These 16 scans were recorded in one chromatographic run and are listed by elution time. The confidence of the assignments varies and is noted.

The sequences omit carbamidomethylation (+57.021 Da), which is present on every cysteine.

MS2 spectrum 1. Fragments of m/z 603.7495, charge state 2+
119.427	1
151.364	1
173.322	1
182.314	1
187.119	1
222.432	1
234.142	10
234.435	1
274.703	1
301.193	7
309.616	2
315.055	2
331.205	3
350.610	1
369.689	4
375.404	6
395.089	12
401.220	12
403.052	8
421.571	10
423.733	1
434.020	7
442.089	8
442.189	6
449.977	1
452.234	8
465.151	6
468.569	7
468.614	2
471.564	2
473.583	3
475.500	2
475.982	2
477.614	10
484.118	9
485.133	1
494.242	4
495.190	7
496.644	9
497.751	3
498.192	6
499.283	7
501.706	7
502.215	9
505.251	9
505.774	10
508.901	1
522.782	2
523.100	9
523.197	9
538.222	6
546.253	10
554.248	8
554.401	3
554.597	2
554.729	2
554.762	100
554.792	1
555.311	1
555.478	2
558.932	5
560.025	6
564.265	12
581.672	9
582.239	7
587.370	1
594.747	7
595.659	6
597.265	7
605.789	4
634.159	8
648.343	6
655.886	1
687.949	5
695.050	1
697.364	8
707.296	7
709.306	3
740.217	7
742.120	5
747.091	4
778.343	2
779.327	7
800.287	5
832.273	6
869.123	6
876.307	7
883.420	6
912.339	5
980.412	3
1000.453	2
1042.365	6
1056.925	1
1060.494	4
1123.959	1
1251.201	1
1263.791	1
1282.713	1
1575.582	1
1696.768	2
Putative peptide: ARS[+79.9663]QSVS[+79.9663]PSK
Certainty: 75%
Alternative assignments: ARSQS[+79.9663]VS[+79.9663]PSK [15%]
The peaks do not settle the modification site.
Fragment matches under the best match: {"y2": 234.142, "y4": 498.192, "y5-H3PO4": 499.283, "b4": 523.197, "precursor-H3PO4²⁺": 554.762, "precursor-H2O²⁺": 594.747, "y5": 597.265, "b6": 709.306, "b7": 876.307, "b9-H2O": 1042.365}

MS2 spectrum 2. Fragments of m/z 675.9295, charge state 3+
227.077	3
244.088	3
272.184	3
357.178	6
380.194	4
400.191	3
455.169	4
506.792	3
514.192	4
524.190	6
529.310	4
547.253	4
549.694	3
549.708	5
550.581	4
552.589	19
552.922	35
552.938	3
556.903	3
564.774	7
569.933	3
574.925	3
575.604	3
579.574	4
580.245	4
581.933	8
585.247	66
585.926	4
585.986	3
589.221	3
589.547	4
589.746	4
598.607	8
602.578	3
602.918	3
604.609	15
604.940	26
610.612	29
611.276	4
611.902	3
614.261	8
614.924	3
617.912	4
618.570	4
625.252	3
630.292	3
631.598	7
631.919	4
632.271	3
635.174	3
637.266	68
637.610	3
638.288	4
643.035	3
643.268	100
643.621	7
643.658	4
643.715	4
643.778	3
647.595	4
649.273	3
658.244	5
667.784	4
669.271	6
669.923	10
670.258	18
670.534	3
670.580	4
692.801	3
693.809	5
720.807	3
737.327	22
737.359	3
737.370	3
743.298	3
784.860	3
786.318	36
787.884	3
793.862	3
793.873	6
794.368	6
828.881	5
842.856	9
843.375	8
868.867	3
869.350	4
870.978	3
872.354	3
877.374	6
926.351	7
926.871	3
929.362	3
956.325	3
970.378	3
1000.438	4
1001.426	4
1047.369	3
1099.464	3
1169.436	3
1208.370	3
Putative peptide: SSS[+79.9663]ISEEKGDS[+79.9663]DDEKPR
Certainty: 45%
Alternative assignments: S[+79.9663]SSISEEKGDS[+79.9663]DDEKPR [35%]; SS[+79.9663]SISEEKGDS[+79.9663]DDEKPR [20%]
The peaks do not settle the modification site.
Fragment matches under the best match: {"b3-H3PO4": 244.088, "b4-H3PO4": 357.178, "y7-NH3²⁺": 455.169, "y4": 529.310, "y9²⁺": 549.708, "y10-H3PO4²⁺": 564.774, "precursor-H3PO4³⁺": 643.268, "y11-H2O²⁺": 669.271, "precursor-H2O³⁺": 669.923, "precursor-NH3³⁺": 670.258, "y12-H3PO4²⁺": 693.809, "y13-H3PO4²⁺": 737.327, "y13²⁺": 786.318, "y14-H3PO4²⁺": 793.873, "y14-H3PO4²⁺ 13C": 794.368, "y14²⁺": 842.856, "y15-H3PO4²⁺": 877.374, "y7": 926.351, "y9-H3PO4": 1000.438, "b11-H3PO4": 1169.436}

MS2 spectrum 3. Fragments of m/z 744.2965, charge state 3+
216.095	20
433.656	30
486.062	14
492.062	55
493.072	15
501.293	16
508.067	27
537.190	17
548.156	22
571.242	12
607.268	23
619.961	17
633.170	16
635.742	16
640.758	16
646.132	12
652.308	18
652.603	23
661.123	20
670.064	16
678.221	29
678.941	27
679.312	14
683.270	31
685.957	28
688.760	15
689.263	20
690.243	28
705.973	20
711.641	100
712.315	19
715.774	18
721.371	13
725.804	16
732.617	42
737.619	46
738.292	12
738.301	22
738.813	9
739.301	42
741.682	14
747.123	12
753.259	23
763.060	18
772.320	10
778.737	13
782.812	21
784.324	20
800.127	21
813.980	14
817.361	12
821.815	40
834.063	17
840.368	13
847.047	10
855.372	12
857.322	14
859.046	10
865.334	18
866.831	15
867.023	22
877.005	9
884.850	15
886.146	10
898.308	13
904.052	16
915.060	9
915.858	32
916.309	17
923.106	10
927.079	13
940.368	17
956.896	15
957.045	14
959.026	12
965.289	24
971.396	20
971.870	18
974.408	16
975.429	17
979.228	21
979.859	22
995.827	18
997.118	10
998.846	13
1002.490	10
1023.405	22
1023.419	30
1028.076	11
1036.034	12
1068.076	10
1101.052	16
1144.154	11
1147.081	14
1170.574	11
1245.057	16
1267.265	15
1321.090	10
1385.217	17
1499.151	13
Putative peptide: GQSQTSPDHRS[+79.9663]DTSS[+79.9663]PEVR
Certainty: 60%
Alternative assignments: GQSQTSPDHRSDTS[+79.9663]S[+79.9663]PEVR [10%]; GQSQTSPDHRS[+79.9663]DTS[+79.9663]SPEVR [5%]
The peaks do not settle the modification site.
Fragment matches under the best match: {"b6-H2O": 571.242, "b12²⁺": 688.760, "b12²⁺ 13C": 689.263, "precursor-H3PO4³⁺": 711.641, "y11²⁺": 715.774, "precursor-H2O³⁺": 738.292, "b13²⁺": 739.301, "b14²⁺": 782.812, "b8-NH3": 784.324, "y13²⁺": 821.815, "y7": 855.372, "y14²⁺": 865.334, "y15²⁺": 915.858, "y17-H3PO4²⁺": 974.408, "y17²⁺": 1023.405}

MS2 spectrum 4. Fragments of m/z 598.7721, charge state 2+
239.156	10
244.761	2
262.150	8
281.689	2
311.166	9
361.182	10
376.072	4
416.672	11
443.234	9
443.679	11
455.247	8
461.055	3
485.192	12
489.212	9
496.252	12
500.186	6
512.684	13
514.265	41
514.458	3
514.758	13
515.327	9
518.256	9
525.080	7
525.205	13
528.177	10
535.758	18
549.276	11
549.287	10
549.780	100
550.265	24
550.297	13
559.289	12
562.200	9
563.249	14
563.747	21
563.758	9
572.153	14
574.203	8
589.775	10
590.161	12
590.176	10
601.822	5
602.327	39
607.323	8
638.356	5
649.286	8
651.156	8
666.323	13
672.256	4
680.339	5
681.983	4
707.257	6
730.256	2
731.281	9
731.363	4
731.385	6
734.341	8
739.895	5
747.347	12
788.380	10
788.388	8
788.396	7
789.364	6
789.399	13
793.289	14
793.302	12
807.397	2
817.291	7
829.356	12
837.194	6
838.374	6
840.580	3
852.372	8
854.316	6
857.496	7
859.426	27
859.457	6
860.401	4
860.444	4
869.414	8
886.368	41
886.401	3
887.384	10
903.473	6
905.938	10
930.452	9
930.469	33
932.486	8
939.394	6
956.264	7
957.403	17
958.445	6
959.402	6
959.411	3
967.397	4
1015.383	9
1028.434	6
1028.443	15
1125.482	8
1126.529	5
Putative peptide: APAAGESLS[+79.9663]GTR
Certainty: 70%
Alternative assignments: APAAGESLSGT[+79.9663]R [25%]; APAAGES[+79.9663]LSGTR [5%]
The peaks do not settle the modification site.
Fragment matches under the best match: {"b4": 311.166, "y8²⁺": 443.679, "y4": 500.186, "y11-H3PO4²⁺": 514.265, "precursor-H3PO4²⁺": 549.780, "y11²⁺": 563.249, "precursor-H2O²⁺": 589.775, "y6-H3PO4": 602.327, "y7-H3PO4": 731.363, "y8-H3PO4": 788.388, "y7": 829.356, "y9-H3PO4": 859.426, "y8": 886.368, "y10-H3PO4": 930.469, "y9-H2O": 939.394, "y9": 957.403, "y10": 1028.443, "y11": 1125.482}

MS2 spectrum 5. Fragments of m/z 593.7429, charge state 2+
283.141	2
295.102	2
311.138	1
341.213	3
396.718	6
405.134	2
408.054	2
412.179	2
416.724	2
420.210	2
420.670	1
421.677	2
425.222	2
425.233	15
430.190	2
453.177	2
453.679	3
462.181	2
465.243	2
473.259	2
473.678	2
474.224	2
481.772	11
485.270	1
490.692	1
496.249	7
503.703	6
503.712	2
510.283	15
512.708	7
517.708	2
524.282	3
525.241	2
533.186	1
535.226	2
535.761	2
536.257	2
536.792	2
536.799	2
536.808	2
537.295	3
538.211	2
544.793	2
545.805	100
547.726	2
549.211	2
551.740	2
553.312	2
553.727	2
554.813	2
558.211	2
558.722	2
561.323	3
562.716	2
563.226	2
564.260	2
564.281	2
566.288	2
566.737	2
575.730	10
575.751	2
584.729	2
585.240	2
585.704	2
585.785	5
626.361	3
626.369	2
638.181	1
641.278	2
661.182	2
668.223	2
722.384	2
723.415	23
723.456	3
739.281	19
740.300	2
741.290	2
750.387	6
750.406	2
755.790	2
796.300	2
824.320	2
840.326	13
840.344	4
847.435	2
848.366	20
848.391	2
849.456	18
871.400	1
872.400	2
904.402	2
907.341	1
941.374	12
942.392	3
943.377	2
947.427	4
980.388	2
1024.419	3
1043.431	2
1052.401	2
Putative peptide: GSTTTY[+79.9663]SSFR
Certainty: 90%
Molecular formula: C47H72N13O21P; Intensity explained: 14%
Fragment matches: {"y6²⁺": 420.670, "b5-H2O": 430.190, "y7-H2O²⁺": 462.181, "y4": 496.249, "y8-H2O²⁺": 512.708, "y5": 739.281, "y6": 840.326, "y7": 941.374, "y8-H2O": 1024.419}

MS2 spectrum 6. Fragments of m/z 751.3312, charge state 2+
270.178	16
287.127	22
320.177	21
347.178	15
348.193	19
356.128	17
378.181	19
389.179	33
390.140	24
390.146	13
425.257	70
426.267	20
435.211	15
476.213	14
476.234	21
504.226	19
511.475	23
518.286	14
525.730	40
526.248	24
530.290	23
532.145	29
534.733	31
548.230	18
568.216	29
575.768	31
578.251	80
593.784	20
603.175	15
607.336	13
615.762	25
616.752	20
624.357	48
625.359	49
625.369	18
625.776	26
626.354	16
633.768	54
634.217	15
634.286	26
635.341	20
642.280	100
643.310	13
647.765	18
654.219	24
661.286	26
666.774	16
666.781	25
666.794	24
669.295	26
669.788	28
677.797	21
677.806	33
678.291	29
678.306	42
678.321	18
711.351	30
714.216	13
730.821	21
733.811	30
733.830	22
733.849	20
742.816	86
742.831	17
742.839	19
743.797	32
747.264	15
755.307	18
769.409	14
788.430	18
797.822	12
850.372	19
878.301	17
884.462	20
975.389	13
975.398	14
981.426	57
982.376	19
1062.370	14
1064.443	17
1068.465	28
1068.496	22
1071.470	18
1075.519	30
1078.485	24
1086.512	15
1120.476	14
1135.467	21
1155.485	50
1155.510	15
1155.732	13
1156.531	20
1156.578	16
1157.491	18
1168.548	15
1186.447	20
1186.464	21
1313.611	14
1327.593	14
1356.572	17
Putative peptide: FAQSSNY[+79.9663]AQHLR
Certainty: 99%
Molecular formula: C62H93N20O22P; Intensity explained: 32%
Fragment matches: {"b3": 347.178, "y3": 425.257, "y8-H2O²⁺": 525.730, "int(SSNY[+79.9663])": 532.145, "y8²⁺": 534.733, "y9²⁺": 578.251, "y5-NH3": 607.336, "y5": 624.357, "y10-NH3²⁺": 633.768, "y10²⁺": 642.280, "y11-NH3²⁺": 669.295, "y11²⁺": 677.797, "precursor-NH3²⁺": 742.816, "y6-NH3": 850.372, "b7": 878.301, "y7": 981.426, "y8": 1068.465, "y9": 1155.485}

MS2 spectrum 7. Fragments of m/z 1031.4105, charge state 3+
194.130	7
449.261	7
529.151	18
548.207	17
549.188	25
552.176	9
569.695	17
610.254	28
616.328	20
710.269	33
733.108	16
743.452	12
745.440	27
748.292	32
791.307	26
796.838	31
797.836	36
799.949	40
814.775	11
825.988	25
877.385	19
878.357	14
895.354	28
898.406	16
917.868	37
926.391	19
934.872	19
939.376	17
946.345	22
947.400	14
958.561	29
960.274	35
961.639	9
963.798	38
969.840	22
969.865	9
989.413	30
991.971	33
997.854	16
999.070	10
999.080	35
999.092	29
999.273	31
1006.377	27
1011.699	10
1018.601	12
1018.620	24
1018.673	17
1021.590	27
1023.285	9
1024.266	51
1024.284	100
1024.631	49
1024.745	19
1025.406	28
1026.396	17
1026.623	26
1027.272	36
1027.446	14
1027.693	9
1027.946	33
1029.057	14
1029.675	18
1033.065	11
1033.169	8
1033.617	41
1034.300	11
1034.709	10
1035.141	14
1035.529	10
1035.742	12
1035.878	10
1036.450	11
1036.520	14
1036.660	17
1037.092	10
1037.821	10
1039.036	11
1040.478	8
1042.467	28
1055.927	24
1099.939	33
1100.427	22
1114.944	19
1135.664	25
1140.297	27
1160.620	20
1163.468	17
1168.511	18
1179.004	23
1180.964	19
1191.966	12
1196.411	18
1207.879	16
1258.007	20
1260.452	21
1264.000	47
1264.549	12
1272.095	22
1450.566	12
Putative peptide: SGGNSYGSGGASY[+79.9663]NPGSHGGYGGGSGGGSSYQGK
Certainty: 50%
Alternative assignments: SGGNSYGSGGASYNPGSHGGY[+79.9663]GGGSGGGSSYQGK [5%]
The peaks do not settle the modification site.
Fragment matches under the best match: {"b6-H2O": 548.207, "b6-NH3": 549.188, "b8": 710.269, "y20²⁺": 877.385, "b11": 895.354, "b21²⁺": 997.854, "precursor-H2O³⁺": 1025.406, "b22²⁺": 1026.396, "y22²⁺": 1055.927, "y25²⁺": 1163.468, "y26²⁺": 1191.966, "y28²⁺": 1264.000}

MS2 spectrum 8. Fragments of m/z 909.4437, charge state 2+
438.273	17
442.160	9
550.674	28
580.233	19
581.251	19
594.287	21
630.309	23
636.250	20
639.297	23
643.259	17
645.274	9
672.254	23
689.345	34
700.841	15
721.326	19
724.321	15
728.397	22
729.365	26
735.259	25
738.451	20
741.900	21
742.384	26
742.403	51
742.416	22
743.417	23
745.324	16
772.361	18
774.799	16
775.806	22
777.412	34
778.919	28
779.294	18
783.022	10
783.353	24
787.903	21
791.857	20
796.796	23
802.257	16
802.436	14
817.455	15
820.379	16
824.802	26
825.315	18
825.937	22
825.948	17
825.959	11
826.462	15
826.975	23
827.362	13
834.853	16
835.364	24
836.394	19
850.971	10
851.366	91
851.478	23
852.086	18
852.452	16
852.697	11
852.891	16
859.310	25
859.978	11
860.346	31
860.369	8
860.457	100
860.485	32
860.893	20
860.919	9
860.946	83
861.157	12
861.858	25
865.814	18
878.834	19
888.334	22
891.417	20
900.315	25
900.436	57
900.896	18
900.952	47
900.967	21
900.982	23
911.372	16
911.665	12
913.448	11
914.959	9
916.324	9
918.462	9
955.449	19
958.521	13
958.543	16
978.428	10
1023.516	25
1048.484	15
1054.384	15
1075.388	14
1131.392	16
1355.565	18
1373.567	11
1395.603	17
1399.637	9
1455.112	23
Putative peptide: S[+79.9663]PAPKPSDLRPGDVSSK
Certainty: 90%
Molecular formula: C74H125N22O29P; Intensity explained: 16%
Fragment matches: {"y7": 689.345, "y14²⁺": 741.900, "b7": 745.324, "y15²⁺": 777.412, "y16²⁺": 825.948, "b16²⁺": 836.394, "b8": 860.346, "precursor-H3PO4²⁺": 860.457, "precursor-H2O²⁺": 900.436, "y9": 958.521}

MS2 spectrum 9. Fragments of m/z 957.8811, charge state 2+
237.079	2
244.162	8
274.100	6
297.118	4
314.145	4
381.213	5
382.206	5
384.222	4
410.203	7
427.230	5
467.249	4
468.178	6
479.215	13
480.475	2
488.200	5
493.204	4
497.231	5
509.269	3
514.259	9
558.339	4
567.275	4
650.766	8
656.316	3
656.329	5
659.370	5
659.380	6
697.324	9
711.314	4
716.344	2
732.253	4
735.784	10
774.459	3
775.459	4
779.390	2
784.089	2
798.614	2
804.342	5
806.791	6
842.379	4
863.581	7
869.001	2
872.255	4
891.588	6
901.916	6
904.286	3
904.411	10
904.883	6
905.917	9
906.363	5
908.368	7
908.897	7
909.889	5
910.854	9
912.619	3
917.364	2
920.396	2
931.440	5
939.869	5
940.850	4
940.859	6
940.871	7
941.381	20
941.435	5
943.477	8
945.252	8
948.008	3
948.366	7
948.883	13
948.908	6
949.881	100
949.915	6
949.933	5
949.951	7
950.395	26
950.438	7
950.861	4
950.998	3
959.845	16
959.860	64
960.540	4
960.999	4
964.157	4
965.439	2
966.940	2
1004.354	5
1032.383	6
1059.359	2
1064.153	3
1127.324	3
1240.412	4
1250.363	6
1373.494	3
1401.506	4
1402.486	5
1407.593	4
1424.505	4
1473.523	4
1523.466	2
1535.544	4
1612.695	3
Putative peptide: QGQISSNY[+79.9663]DDAM[+15.9949]QFSK
Certainty: 50%
Alternative assignments: QGQISS[+79.9663]NYDDAM[+15.9949]QFSK [40%]
The peaks do not settle the modification site.
Fragment matches under the best match: {"b3-NH3": 297.118, "b3": 314.145, "y3": 381.213, "b4-NH3": 410.203, "b4": 427.230, "b5-NH3": 497.231, "y4": 509.269, "b5": 514.259, "y5": 656.316, "b7-H2O": 697.324, "y7": 842.379, "precursor-H3PO4²⁺": 908.897, "precursor-H2O²⁺": 948.883, "y11": 1401.506}

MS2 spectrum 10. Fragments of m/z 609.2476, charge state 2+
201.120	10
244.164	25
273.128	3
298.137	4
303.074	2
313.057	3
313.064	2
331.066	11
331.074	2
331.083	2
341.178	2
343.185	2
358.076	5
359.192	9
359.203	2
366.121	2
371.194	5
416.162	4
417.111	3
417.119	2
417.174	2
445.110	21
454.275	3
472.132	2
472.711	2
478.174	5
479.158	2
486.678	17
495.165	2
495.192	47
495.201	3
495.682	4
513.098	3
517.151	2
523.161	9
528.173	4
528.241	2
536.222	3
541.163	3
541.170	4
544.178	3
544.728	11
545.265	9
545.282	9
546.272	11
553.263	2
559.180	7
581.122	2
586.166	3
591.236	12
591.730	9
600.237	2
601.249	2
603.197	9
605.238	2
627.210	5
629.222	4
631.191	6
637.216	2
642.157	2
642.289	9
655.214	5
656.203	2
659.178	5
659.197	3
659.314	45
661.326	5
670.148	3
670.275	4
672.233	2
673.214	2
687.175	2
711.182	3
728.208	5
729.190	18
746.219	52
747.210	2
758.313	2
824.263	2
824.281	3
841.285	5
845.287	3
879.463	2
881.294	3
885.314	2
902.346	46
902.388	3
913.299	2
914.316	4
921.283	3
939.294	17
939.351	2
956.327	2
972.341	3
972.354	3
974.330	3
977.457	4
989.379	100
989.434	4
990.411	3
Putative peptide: EVSY[+79.9663]NWDPK
Certainty: 99%
Molecular formula: C52H73N12O20P; Intensity explained: 57%
Fragment matches: {"a2": 201.120, "y2": 244.164, "b3-H2O": 298.137, "int(SY[+79.9663]-CO)": 303.074, "int(SY[+79.9663]-H2O)": 313.057, "int(SY[+79.9663])": 331.066, "y3-H2O": 341.178, "y3": 359.192, "int(SY[+79.9663]N)": 445.110, "y7-NH3²⁺": 486.678, "y7²⁺": 495.192, "y4-NH3": 528.241, "y8-NH3²⁺": 536.222, "b4-H2O": 541.170, "int(VSY[+79.9663]N)": 544.178, "y8²⁺": 544.728, "y4": 545.265, "b4": 559.180, "precursor-H2O²⁺": 600.237, "int(SY[+79.9663]NW)": 631.191, "y5-NH3": 642.289, "b5-H2O": 655.214, "b5-NH3": 656.203, "y5": 659.314, "b5": 673.214, "b6-H2O": 841.285, "y6-NH3": 885.314, "y6": 902.346, "b7-H2O": 956.327, "y7-NH3": 972.354, "b7": 974.330, "y7": 989.379}

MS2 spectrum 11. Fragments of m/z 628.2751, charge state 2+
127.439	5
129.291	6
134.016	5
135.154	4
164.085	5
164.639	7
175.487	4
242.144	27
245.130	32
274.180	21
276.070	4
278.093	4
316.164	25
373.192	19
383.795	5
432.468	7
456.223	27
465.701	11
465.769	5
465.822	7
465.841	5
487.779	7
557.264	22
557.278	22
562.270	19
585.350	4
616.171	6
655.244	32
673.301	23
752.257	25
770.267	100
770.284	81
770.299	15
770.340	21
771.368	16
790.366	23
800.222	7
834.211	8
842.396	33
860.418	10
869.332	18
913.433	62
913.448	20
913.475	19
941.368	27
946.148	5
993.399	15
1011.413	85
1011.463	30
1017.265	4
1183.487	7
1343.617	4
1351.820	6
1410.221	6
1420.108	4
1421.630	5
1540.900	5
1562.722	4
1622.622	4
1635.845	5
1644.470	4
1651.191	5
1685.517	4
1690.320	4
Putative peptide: MIAAVDTDS[+79.9663]PR
Certainty: 98%
Molecular formula: C48H83N14O21PS; Intensity explained: 46%
Fragment matches: {"b2": 245.130, "b3": 316.164, "y4-H3PO4": 456.223, "y5-H3PO4": 557.264, "y5": 655.244, "y6-H2O": 752.257, "y6": 770.267, "y7-H3PO4": 771.368, "y8-H3PO4": 842.396, "y7": 869.332, "y9-H3PO4": 913.433, "y9-H2O": 993.399, "y9": 1011.413}

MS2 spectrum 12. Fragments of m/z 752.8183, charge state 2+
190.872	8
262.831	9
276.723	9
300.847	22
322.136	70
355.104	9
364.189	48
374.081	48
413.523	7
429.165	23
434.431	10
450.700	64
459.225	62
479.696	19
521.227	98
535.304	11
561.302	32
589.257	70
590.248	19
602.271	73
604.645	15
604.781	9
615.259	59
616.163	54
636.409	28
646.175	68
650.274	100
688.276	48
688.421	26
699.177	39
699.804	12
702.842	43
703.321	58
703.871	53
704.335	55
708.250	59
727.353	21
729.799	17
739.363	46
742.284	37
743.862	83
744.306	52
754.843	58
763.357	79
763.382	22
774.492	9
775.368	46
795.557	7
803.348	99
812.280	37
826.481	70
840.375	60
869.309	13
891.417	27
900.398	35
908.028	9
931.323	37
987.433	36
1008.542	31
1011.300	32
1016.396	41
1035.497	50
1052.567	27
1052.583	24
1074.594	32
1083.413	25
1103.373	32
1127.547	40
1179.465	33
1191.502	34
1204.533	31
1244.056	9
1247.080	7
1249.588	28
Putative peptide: Y[+79.9663]ELQQLEGSSDR
Certainty: 90%
Molecular formula: C59H94N17O27P; Intensity explained: 14%
Fragment matches: {"y5": 521.227, "y6": 650.274, "b5": 742.284, "precursor-NH3²⁺": 744.306, "y7": 763.357, "y8": 891.417}

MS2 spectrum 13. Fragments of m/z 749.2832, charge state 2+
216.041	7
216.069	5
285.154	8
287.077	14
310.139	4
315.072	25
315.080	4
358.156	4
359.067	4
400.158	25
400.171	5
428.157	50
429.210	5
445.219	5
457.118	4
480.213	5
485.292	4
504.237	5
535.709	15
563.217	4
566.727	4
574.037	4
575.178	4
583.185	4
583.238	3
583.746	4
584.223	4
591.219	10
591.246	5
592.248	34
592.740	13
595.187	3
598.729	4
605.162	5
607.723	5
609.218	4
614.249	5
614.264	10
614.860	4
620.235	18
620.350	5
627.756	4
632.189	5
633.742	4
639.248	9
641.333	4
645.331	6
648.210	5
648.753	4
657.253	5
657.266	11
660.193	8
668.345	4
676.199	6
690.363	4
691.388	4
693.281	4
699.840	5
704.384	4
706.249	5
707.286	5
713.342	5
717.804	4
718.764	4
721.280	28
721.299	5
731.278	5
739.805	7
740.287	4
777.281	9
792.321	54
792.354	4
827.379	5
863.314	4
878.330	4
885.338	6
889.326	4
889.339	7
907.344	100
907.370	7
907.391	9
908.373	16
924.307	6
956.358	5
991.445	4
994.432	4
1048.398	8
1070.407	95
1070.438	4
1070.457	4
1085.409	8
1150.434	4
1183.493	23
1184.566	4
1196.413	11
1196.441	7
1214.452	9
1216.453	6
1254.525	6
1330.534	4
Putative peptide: Y[+79.9663]ALYDATY[+79.9663]ETK
Certainty: 99%
Molecular formula: C62H90N12O27P2; Intensity explained: 56%
Fragment matches: {"a1": 216.041, "a2": 287.077, "b2": 315.072, "a3": 400.158, "b3": 428.157, "y8²⁺": 535.709, "int(TY[+79.9663]ET)": 575.178, "y9-H2O²⁺": 583.238, "b4": 591.219, "y9²⁺": 592.248, "y4": 620.235, "b5": 706.249, "y5": 721.280, "precursor-H2O²⁺": 740.287, "b6": 777.281, "y6": 792.321, "b7": 878.330, "y7-H2O": 889.339, "y7": 907.344, "y8": 1070.407, "y9": 1183.493, "y10": 1254.525}

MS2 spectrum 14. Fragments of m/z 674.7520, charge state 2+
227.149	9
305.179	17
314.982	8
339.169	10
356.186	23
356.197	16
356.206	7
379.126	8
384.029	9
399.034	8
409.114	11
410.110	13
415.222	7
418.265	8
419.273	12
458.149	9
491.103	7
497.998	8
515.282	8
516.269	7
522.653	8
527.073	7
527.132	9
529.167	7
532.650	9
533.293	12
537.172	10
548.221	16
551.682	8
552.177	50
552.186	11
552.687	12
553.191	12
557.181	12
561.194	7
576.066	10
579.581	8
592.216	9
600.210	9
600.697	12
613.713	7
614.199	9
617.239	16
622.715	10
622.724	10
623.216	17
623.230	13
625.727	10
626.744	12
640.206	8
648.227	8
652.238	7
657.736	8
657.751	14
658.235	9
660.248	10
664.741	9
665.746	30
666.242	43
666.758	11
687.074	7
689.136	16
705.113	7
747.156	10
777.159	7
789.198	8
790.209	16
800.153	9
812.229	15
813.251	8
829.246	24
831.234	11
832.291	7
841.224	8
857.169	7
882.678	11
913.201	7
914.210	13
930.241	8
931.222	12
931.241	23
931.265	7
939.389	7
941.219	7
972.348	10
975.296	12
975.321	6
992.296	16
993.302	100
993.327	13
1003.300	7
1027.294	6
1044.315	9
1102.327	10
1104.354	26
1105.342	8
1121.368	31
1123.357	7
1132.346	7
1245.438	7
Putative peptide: REFS[+79.9663]GGSY[+79.9663]SAK
Certainty: 55%
Alternative assignments: REFSGGS[+79.9663]Y[+79.9663]SAK [25%]; REFS[+79.9663]GGS[+79.9663]YSAK [5%]
The peaks do not settle the modification site.
Fragment matches under the best match: {"y3": 305.179, "y4": 548.221, "b9-H2O²⁺": 557.181, "b4": 600.210, "y5-H2O": 617.239, "b5-NH3": 640.206, "precursor-H2O²⁺": 665.746, "precursor-NH3²⁺": 666.242, "b8-NH3": 1027.294, "b8": 1044.315}

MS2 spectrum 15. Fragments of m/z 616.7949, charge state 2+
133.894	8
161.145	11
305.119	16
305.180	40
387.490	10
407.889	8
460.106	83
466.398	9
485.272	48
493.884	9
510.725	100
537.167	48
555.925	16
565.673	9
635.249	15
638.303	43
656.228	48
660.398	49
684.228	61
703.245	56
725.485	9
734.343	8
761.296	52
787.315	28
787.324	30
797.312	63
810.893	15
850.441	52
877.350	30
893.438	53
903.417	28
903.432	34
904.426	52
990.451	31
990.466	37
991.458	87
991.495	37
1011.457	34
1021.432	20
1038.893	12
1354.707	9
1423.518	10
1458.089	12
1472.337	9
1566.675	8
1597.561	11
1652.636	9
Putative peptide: EISY[+79.9663]ELITGK
Certainty: 90%
Molecular formula: C52H86N11O21P; Intensity explained: 21%
Fragment matches: {"y3": 305.180, "y6": 660.398, "b5-H2O": 684.228, "b6-H2O": 797.312, "y7": 903.417, "y8": 990.451, "b8-H2O": 1011.457}

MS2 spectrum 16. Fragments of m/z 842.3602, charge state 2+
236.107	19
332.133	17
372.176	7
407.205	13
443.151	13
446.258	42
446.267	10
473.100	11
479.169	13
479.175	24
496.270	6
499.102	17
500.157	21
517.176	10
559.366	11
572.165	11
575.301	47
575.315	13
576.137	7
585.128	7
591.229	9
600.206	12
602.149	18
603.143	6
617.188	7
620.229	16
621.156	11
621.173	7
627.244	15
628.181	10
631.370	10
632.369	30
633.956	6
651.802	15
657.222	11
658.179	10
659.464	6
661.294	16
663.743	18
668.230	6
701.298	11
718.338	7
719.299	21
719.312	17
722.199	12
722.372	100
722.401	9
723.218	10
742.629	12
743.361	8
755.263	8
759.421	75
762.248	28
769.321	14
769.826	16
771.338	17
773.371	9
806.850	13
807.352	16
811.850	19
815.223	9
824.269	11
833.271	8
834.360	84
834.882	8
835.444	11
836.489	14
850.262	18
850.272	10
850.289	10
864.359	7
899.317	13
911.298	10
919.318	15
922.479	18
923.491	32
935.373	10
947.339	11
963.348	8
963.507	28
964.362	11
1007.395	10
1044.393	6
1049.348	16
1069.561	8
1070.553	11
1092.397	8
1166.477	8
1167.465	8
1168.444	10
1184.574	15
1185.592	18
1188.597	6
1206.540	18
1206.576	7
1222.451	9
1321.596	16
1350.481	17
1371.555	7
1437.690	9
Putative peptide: AANY[+79.9663]DFYQLLEEK
Certainty: 90%
Molecular formula: C74H107N16O27P; Intensity explained: 15%
Fragment matches: {"b4": 500.157, "y5": 631.370, "y6": 759.421, "b6": 762.248, "y11²⁺": 771.338, "y12²⁺": 806.850, "y12²⁺ 13C": 807.352, "y7": 922.479, "y8": 1069.561, "b9": 1166.477, "y9": 1184.574}

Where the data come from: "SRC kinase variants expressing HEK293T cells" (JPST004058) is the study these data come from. The sample material stems from Homo sapiens. The sample: strain: HEK293T; material: cell lysate; extract: TiO2 phosphopeptide enrichment. The proteins had been digested by trypsin.